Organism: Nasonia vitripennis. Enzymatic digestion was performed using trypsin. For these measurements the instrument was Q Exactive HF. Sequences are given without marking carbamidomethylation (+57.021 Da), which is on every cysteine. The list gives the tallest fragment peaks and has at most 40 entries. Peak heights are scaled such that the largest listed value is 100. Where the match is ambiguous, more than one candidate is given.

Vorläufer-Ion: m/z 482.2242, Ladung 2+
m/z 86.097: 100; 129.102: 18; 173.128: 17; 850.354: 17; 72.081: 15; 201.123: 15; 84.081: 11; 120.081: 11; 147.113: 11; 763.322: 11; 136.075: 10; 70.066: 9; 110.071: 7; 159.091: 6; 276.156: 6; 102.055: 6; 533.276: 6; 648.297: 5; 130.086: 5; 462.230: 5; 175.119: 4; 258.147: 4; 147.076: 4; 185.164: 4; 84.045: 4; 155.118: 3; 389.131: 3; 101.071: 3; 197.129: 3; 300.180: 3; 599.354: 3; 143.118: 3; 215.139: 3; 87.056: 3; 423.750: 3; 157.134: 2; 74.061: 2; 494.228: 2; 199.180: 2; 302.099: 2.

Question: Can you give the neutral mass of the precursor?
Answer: The value is 962.434 Da, the product of (m/z − 1.00728) and 2.

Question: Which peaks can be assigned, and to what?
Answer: imm E-H2O (84.05) | imm K-NH3 (84.08) | imm L/I (86.10) | imm E (102.06) | y1-H2O (129.10) | y1-NH3 (130.09) | y1 (147.11) | imm W (159.09) | a2 (173.13) | b2 (201.12) | y2-H2O (258.15) | y2 (276.16) | internal-DDA (302.10) | internal-SDDA (389.13) | y3 (462.23) | y4 (533.28) | y5 (648.30) | y6 (763.32) | y7 (850.35)

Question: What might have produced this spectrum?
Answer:
#1 LSDDAWEK	99%

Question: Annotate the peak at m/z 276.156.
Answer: m/z 276.156, ion y2, the last 2 residues (EK), charge 1+.